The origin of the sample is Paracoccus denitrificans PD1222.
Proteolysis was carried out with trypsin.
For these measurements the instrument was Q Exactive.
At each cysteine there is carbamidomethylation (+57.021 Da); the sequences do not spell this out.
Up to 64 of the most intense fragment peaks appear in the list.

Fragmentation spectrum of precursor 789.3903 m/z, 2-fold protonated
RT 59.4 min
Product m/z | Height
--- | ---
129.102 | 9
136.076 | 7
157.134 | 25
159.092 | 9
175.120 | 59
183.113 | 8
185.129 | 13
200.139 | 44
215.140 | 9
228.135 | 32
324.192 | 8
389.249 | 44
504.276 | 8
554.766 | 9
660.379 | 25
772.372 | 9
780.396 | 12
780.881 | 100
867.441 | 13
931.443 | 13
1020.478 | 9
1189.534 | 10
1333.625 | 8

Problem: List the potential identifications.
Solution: QVLEAMMDRDTLR (confidence 0.99)

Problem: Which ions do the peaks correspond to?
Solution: y1 = 175.120; a2 = 200.139; internal TL = 215.140; b2 = 228.135; b3-NH3 = 324.192; y3 = 389.249; y4 = 504.276; y9(2+) = 554.766; y5 = 660.379; parent-H2O(2+) = 780.396; parent-NH3(2+) = 780.881; b10 = 1189.534; y11-NH3 = 1333.625

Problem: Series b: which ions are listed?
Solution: b2 and b10.

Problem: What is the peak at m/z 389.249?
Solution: The ion y3 gives the peak at m/z 389.249; it corresponds to the last 3 residues (TLR), charge 1+.

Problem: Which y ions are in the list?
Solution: y1, y3, y4, y5 and y9.